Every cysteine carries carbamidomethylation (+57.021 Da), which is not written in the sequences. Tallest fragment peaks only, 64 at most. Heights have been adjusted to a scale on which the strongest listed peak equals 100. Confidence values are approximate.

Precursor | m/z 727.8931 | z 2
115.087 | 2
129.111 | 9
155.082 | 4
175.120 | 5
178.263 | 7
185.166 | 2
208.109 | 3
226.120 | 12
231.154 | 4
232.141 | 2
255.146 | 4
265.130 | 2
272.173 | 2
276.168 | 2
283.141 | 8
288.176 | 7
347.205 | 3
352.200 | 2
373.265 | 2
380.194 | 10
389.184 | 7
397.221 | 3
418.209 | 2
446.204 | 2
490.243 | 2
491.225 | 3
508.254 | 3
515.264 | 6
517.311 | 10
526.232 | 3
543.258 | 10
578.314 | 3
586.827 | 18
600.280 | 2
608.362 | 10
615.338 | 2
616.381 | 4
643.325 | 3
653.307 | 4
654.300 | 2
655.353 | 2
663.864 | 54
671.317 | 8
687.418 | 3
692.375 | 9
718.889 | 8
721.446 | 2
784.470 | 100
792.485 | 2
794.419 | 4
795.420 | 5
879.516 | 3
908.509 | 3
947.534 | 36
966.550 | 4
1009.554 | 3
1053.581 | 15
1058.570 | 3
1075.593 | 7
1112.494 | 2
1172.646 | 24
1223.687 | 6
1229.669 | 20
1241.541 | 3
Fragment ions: y1 +R at 175.12, y2 +T at 276.17, y3 +A at 347.21, y5 +GL at 517.31, y6 +V at 616.38, y7 +A at 687.42, y8 +P at 784.47, y9 +Y at 947.53, y10 +Q at 1075.59, y11 +P at 1172.65, y11(2+) at 586.83, y12 +G at 1229.67, y12(2+) at 615.34, y13(2+) +P at 663.86, y14(2+) +G at 692.38, b3 +AGP at 226.12, b4 +G at 283.14, b5 +P at 380.19, b6 +Q at 508.25, b7 +Y at 671.32, y10-NH3 at 1058.57, y11-NH3(2+) at 578.31, y13-NH3(2+) at 655.35, b3-H2O at 208.11, b4-H2O at 265.13, b6-H2O at 490.24, b6-NH3 at 491.23, b7-H2O at 653.31, a4 at 255.15, a5 at 352.20, a7 at 643.33, p-H2O(2+) at 718.89, internal-GP at 155.08, internal-PQY at 389.18, internal-GPQY at 446.20, internal-PGPQY at 543.26
Call: AGPGPQYPAVGLATR (99%)
Modifications: none
Formula: C65H103N19O19
Theoretical neutral mass: 1453.7678 Da
Precursor error: +2.7 ppm
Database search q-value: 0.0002
Organism: Rhizobium etli
Precursor neutral mass: 1453.772 Da
Order not shown by the fragments: G11-L12

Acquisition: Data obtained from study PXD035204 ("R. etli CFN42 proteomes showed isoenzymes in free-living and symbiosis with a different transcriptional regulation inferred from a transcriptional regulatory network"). The origin of the sample is Rhizobium etli CFN 42. The sample: strain: CFN42; material: bacteroids from root nodules; setting: symbiosis with Phaseolus vulgaris; time: 18 days post-inoculation. The proteins had been digested by trypsin. The instrument in this experiment was LTQ; ions were fragmented by HCD.